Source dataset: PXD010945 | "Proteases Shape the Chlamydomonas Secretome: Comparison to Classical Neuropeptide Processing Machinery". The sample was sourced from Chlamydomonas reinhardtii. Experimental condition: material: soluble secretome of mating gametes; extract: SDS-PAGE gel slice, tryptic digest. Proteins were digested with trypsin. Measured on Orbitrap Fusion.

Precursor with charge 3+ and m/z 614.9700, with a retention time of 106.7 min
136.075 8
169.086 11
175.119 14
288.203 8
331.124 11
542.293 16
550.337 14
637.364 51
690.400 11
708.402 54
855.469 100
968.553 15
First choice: SDQSTNNQLFASYVLR (0.99)
Monoisotopic mass: 1841.8908 Da; Precursor error: -1.4 ppm; Matched intensity: 88%; Bonds covered: 8 of 15; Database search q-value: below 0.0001; Observed mass: 1841.888 Da; Order not fixed by the main ion series: S1-Q3, S4-Q8, Y13-V14
Identified fragments: 136.08 imm(Y), 175.12 y1+, 288.20 y2+, 331.12 b3+, 550.34 y4+, 637.36 y5+, 708.40 y6+, 855.47 y7+, 968.55 y8+